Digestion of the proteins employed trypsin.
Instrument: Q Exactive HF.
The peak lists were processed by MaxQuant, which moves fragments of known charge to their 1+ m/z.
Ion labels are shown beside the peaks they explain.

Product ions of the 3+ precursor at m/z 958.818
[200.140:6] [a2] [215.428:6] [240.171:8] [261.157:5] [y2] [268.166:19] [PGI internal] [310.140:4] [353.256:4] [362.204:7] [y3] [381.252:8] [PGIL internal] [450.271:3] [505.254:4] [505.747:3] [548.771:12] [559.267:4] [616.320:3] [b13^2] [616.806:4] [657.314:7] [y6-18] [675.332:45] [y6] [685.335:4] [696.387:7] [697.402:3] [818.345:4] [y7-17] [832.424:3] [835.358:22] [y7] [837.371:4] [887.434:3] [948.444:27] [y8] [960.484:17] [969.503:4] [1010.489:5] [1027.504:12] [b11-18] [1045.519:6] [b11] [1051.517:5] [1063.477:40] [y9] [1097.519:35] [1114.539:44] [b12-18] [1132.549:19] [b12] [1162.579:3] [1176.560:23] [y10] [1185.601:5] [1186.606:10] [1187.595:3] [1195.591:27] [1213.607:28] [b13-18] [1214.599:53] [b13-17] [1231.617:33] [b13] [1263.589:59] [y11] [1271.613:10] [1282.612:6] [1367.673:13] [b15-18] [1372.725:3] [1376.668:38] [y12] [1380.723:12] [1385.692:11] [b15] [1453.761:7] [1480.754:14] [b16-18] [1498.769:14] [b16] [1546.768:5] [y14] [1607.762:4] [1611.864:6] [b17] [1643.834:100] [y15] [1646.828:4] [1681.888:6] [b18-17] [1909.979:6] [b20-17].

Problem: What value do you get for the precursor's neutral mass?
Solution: Neutral mass = 3 × (m/z − 1.00728) = 2873.432 Da.

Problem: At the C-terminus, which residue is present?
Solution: Lysine, symbol K.

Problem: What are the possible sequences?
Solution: {"QVGSHAGLHSASVPGILSLDLC(cam)PTDTNK": "99%"}